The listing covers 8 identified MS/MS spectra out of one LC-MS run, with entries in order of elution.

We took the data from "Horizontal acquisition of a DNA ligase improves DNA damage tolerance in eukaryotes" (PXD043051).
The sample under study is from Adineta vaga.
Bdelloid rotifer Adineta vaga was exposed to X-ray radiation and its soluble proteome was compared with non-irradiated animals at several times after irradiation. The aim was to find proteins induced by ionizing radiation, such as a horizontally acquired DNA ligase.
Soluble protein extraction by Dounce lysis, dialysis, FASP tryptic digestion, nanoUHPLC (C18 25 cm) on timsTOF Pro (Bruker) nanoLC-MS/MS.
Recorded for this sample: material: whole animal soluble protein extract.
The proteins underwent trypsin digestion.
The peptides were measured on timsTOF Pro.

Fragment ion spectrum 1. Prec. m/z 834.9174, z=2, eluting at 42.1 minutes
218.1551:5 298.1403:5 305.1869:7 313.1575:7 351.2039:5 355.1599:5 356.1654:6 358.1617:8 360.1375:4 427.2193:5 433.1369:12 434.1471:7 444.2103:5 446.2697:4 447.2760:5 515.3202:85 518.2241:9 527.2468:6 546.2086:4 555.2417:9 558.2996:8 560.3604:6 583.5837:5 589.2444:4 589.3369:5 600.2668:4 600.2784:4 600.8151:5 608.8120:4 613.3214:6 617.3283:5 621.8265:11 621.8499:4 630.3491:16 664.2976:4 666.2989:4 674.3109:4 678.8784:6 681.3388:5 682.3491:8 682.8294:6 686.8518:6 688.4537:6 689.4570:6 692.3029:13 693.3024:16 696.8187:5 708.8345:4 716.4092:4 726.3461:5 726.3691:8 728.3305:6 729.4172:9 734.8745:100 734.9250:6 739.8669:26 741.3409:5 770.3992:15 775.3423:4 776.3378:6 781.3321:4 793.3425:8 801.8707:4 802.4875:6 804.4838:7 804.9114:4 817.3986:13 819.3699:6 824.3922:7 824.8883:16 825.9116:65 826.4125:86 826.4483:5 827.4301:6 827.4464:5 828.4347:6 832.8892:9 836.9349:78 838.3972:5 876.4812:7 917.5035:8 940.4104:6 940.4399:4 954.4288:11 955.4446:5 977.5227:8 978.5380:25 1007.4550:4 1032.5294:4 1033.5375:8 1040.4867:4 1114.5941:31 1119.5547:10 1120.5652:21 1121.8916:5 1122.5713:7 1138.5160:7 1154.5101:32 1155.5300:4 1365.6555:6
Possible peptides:
1. EAPEQHTFVDPLSAK [99%]
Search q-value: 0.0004
Marked peaks: 734.8745: y13++; 826.4125: precursor-NH3++; 515.3202: y5+; 825.9116: precursor-H2O++; 1154.5101: b10+; 1114.5941: y10+; 630.3491: y6+; 770.3992: y14++; 692.3029: b6+; 621.8265: y11++; 555.2417: b5+; 729.4172: y7+; 977.5227: y9+; 726.3691: y13-NH3++; 793.3425: b7+; 305.1869: y3+; 876.4812: y8+; 940.4104: b8+; 613.3214: y6-NH3+; 527.2468: a5+; 682.8294: b12++; 726.3461: b13++; 355.1599: int PEQ; 298.1403: b3+; 674.3109: b12-NH3++; 775.3423: b7-H2O+

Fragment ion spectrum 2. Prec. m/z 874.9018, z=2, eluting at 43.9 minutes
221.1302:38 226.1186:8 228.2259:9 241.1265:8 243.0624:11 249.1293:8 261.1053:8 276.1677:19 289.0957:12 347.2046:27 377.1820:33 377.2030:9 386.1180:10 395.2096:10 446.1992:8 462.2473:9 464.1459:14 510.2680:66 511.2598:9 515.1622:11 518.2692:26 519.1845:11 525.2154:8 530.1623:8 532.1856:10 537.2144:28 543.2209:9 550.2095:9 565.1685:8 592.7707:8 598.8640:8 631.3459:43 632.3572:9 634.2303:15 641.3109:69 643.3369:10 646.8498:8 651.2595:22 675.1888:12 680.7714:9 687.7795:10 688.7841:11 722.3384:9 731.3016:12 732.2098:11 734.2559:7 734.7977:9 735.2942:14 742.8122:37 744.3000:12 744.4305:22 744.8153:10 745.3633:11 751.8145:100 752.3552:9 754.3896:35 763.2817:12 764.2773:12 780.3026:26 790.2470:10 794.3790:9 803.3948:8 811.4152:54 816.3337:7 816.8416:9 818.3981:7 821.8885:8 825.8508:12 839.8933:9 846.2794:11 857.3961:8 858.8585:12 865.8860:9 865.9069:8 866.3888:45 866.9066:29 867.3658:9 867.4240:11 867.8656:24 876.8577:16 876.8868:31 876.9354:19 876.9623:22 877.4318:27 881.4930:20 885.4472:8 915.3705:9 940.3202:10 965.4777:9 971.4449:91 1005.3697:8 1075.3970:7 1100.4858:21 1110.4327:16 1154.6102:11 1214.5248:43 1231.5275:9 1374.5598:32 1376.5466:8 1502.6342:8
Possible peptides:
1. C(+57.02)TSDMC(+57.02)LHLLGGTQR [90%]
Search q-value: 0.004
Marked peaks: 866.3888: precursor-NH3++; 631.3459: y6+; 518.2692: y5+; 744.4305: y7+; 881.4930: y8+; 464.1459: b4+; 1154.6102: y10+; 643.3369: y11++; 1231.5275: b10+; 865.8860: precursor-H2O++; 1005.3697: b8+
Probably co-isolated: TFQC(+57.02)NEC(+57.02)GLMYATR (2+, m/z 875.87): 276.1677: y2+; 347.2046: y3+; 377.1820: b3+; 510.2680: y4+; 537.2144: b4+; 641.3109: y5+; 651.2595: b5+; 754.3896: y6+; 780.3026: b6+; 811.4152: y7+; 971.4449: y8+; 1100.4858: y9+; 1110.4327: b9+; 1214.5248: y10+; 1374.5598: y11+

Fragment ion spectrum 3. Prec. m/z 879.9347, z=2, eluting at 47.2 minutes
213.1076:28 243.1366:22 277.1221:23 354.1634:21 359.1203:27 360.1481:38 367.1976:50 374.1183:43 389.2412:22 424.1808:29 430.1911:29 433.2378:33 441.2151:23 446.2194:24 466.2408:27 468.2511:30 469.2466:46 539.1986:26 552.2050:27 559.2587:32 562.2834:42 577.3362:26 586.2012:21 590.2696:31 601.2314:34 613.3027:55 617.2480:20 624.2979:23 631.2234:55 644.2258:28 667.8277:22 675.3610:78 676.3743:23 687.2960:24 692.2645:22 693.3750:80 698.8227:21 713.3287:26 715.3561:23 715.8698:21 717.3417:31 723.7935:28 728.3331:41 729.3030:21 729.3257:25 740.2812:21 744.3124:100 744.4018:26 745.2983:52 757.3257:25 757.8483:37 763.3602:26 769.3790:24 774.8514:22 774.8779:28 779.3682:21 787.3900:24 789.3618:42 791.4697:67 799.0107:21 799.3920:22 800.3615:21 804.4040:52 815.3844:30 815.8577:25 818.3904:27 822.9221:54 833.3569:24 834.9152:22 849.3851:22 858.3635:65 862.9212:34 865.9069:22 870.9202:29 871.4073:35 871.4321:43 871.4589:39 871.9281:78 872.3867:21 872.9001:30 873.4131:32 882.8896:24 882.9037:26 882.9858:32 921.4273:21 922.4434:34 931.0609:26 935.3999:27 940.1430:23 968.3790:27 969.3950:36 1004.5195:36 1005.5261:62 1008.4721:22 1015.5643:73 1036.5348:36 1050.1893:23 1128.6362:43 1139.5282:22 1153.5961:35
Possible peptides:
1. DEEQEIHSPLITGYK [90%]
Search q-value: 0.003
Marked peaks: 744.3124: b6+; 693.3750: y12++; 1015.5643: y9+; 791.4697: y7+; 631.2234: b5+; 367.1976: y3+; 374.1183: b3+; 1128.6362: y10+; 871.4073: precursor-NH3++; 468.2511: y4+; 870.9202: precursor-H2O++; 968.3790: b8+

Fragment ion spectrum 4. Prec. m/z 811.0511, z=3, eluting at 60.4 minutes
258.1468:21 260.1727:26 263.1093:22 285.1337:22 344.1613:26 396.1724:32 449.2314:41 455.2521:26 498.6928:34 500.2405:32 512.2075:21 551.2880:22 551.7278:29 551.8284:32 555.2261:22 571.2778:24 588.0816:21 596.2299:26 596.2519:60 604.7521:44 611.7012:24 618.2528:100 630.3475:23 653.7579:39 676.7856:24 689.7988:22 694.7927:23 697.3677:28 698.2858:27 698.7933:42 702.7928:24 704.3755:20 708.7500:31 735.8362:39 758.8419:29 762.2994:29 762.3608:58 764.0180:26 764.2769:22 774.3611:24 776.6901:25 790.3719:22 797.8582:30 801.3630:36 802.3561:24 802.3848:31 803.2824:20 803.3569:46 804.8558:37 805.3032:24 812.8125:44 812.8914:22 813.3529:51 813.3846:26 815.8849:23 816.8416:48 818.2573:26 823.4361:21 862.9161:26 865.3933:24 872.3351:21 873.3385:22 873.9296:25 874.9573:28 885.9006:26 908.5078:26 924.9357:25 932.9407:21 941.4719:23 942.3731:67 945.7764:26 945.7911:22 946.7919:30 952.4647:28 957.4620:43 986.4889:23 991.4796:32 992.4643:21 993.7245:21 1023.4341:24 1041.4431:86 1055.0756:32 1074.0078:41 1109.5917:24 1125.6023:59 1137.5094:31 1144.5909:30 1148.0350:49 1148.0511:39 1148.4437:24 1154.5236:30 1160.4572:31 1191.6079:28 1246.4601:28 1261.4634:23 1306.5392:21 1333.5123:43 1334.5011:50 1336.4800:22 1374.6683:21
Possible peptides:
1. HFEEFFC(+57.02)THAPLIENHFQK [85%]
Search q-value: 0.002
Marked peaks: 618.2528: b9++; 1125.6023: y9+; 449.2314: y7-H2O++; 1074.0078: y17++; 653.7579: b10++; 396.1724: b3-H2O+; 802.3848: y6+; 758.8419: b12++; 862.9161: y14-NH3++; 263.1093: b4-H2O++; 285.1337: b2+; 258.1468: y2-NH3+; 1306.5392: b10+

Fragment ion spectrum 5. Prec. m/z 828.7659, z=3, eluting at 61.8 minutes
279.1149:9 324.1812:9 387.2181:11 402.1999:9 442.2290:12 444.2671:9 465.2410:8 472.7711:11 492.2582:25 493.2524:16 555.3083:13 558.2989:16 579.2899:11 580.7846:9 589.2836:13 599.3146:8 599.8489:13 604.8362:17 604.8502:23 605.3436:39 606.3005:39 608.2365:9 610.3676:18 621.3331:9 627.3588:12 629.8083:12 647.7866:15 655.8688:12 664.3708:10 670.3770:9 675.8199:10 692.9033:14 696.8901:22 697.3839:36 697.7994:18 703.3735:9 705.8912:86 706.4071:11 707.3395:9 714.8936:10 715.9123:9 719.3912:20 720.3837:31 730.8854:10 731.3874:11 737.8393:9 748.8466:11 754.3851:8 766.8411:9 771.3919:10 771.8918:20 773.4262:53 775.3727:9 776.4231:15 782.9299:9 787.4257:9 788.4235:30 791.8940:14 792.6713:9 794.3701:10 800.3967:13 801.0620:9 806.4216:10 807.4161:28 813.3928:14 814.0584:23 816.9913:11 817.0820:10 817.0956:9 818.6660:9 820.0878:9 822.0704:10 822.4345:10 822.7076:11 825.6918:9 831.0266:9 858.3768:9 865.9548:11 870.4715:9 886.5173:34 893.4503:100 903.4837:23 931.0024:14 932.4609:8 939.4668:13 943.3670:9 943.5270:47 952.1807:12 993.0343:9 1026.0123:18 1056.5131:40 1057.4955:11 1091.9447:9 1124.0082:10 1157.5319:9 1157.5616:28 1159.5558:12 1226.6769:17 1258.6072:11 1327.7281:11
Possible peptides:
1. RPVSVAYIGPSVTTYSSLNPGYR [99%]
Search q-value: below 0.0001
Marked peaks: 893.4503: y8+; 705.8912: b14-H2O++; 773.4262: b7+; 943.5270: b9+; 1056.5131: y9+; 606.3005: y5+; 605.3436: b12-NH3++; 886.5173: b8+; 1157.5616: y10+; 492.2582: y4+; 719.3912: y6+; 610.3676: b6+; 1226.6769: b12+; 604.8362: b12-H2O++; 931.0024: b18-H2O++; 589.2836: y5-NH3+; 555.3083: b11-H2O++; 655.8688: b13-NH3++; 629.8083: y11++; 387.2181: b7++; 579.2899: y10++; 1258.6072: y11+; 1327.7281: b13+; 806.4216: y7+; 664.3708: b13++; 714.8936: b14++; 771.3919: y14++; 402.1999: int SSLN; 787.4257: b15-H2O++

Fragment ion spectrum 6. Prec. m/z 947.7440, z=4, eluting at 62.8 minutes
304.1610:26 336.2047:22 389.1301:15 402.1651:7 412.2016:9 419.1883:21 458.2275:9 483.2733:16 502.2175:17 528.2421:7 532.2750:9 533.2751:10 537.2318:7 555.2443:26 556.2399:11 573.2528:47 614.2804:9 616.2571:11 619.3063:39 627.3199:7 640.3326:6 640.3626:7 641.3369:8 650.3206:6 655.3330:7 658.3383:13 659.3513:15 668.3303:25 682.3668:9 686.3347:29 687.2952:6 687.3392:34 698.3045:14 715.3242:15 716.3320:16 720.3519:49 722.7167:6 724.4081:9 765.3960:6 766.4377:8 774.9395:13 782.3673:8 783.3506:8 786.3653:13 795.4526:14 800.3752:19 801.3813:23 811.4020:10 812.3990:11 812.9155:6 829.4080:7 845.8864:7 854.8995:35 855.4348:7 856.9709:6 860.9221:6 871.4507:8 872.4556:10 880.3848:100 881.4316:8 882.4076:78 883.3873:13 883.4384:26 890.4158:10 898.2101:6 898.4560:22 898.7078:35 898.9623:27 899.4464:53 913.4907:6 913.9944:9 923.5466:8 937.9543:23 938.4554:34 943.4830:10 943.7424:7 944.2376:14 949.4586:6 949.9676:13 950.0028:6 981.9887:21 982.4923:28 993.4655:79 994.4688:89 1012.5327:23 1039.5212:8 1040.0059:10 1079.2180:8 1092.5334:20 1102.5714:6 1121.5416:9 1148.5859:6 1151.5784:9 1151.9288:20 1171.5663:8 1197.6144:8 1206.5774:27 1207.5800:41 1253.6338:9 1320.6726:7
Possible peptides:
1. VVHFAGALKPWQLTYNPQNEQLSGNLGGQHTVQR [90%]
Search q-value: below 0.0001
Marked peaks: 898.7078: y32++++ M+2; 982.4923: y18++ M+1; 898.9623: y32++++ M+3; 336.2047: b3+; 898.4560: y32++++ M+1; 981.9887: y18++; 483.2733: b4+; 659.3513: b12-NH3++; 795.4526: b8+; 774.9395: b14++; 943.4830: precursor-NH3++++; 724.4081: b13++; 913.9944: b16++ M+1; 1151.5784: y31+++; 682.3668: b7+; 1253.6338: y12+; 923.5466: b9+; 627.3199: y12++; 765.3960: b20+++; 898.2101: y32++++; 860.9221: y16-NH3++; 1148.5859: y11-H2O+; 1102.5714: y30+++; 913.4907: b16++

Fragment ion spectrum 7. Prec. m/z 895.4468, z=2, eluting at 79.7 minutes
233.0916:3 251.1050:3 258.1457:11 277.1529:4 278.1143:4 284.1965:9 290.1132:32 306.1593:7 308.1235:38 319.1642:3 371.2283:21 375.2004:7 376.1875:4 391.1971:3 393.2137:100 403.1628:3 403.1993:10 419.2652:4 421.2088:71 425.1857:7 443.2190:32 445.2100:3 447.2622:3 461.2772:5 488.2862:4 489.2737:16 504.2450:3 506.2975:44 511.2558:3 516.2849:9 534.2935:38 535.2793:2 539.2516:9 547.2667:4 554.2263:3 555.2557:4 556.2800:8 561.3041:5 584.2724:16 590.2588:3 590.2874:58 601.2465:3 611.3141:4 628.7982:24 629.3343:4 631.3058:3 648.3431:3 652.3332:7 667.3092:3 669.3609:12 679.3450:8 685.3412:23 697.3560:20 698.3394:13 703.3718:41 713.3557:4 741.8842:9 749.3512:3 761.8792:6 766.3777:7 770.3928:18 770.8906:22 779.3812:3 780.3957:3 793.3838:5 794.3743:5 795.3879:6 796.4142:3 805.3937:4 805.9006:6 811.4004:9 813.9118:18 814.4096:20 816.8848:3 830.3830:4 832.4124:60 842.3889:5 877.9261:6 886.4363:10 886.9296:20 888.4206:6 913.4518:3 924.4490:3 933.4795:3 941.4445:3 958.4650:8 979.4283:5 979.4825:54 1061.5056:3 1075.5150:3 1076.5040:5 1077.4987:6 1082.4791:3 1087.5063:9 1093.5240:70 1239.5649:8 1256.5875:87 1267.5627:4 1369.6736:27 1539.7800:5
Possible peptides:
1. YSGLIYNFEIFHMR [99%]
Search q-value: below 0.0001
Marked peaks: 393.2137: a4+; 1256.5875: y9+; 421.2088: b4+; 1093.5240: y8+; 832.4124: y6+; 590.2874: y4+; 979.4825: y7+; 506.2975: a5+; 703.3718: y5+; 534.2935: b5+; 308.1235: b3+; 443.2190: y3+; 290.1132: b3-H2O+; 1369.6736: y10+; 628.7982: y9++; 685.3412: y10++; 770.8906: y12++ M+1; 371.2283: int SGLI; 697.3560: b6+; 814.4096: y6-H2O+; 886.9296: precursor-NH3++; 770.3928: y12++; 813.9118: y13++; 669.3609: a6+; 258.1457: int SGL; 886.4363: precursor-H2O++; 403.1993: b4-H2O+; 284.1965: int GLI; 811.4004: b7+; 1087.5063: b9+; 516.2849: b5-H2O+; 741.8842: y11++; 958.4650: b8+; 1239.5649: y9-NH3+; 679.3450: b6-H2O+; 306.1593: y2+; 425.1857: int YNF; 761.8792: y12-NH3++; 805.9006: y13-NH3++ M+1; 1077.4987: y8-NH3+ M+1; 1076.5040: y8-NH3+; 794.3743: b7-NH3+; 1539.7800: y12+; 793.3838: b7-H2O+; 547.2667: y8++; 278.1143: int YN; 277.1529: int IY; 805.3937: y13-NH3++; 391.1971: int IYN; 554.2263: int YNFE; 251.1050: b2+; 233.0916: b2-H2O+; 504.2450: int NFEI; 1075.5150: y8-H2O+; 447.2622: int GLIY; 941.4445: b8-NH3+

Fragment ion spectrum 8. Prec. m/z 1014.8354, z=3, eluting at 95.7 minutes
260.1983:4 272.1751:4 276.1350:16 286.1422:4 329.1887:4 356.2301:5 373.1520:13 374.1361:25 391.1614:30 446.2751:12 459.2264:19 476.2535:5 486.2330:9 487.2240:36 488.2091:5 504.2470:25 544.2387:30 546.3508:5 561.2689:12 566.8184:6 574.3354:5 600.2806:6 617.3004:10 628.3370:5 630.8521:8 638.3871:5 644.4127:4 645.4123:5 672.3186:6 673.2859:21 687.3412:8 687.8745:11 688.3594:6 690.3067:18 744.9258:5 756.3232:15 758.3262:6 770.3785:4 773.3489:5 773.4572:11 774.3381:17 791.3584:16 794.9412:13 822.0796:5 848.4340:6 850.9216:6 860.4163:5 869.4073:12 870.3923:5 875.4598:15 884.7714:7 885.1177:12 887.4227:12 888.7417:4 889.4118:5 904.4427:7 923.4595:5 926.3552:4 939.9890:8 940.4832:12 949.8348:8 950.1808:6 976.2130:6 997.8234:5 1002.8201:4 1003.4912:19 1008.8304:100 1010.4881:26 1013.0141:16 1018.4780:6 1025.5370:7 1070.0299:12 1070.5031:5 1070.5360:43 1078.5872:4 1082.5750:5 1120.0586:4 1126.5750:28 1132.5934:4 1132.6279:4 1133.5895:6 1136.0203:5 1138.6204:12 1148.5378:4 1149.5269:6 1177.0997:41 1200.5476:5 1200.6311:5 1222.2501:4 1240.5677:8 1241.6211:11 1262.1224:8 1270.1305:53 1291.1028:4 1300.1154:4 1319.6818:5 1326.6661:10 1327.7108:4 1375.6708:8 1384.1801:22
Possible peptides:
1. QFDLGETLNFEC(+57.02)TLNKPFDDIVWLK [99%]
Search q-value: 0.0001
Marked peaks: 1008.8304: precursor-H2O+++; 1270.1305: y21++; 1177.0997: y19++; 487.2240: b4-NH3+; 391.1614: b3+; 544.2387: b5-NH3+; 1126.5750: y18++; 504.2470: b4+; 374.1361: b3-NH3+; 1384.1801: y23++; 673.2859: b6-NH3+; 690.3067: b6+; 774.3381: b7-NH3+; 791.3584: b7+; 276.1350: b2+; 1013.0141: y16++; 794.9412: y13++; 373.1520: b3-H2O+; 887.4227: b8-NH3+; 1070.0299: y17++; 446.2751: y3+; 561.2689: b5+; 1241.6211: y20++; 773.4572: y6+; 687.8745: y11++; 1326.6661: y22++; 486.2330: b4-H2O+; 630.8521: y10++; 1240.5677: b21-H2O++; 1375.6708: y23-NH3++; 904.4427: b8+; 1018.4780: b9+; 1133.5895: y9+ M+1; 773.3489: b7-H2O+; 476.2535: a4+; 356.2301: int LNK; 260.1983: y2+; 1132.5934: y9+; 1148.5378: b10-NH3+; 286.1422: int DLG